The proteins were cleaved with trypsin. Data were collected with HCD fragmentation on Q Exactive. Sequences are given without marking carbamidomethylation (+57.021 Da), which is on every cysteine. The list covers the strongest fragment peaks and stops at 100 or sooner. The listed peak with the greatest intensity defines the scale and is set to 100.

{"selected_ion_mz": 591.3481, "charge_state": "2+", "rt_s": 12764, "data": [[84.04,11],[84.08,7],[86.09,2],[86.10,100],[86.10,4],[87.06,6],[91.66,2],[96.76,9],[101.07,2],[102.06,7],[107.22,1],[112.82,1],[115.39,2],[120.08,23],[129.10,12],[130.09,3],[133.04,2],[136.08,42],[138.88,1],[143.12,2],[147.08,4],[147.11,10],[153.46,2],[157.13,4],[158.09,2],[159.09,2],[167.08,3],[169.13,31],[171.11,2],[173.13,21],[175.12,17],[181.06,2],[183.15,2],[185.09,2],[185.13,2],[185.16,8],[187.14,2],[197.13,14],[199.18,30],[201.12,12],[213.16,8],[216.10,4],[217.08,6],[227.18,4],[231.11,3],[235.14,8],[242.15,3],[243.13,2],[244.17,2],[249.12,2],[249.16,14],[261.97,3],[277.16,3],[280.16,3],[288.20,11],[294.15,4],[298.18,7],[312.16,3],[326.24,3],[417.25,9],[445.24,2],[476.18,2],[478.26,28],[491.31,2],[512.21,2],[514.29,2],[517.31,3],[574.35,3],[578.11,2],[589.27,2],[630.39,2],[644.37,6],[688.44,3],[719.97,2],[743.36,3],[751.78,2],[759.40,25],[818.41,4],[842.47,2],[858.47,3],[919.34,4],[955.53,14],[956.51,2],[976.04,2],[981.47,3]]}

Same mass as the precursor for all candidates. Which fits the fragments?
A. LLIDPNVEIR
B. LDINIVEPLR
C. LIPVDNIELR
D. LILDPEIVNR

(C)

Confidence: 99%
Fragment ions:
ion	m/z
immonium E-H2O	84.04
immonium L/I	86.10
immonium N	87.06
immonium E	102.06
y1-NH3	158.09
y1	175.12
a2	199.18
b2	227.18
y2	288.20
int. PVD	312.16
y3	417.25
y8^2	478.26
y5	644.37
y6	759.40
y7	858.47
y8	955.53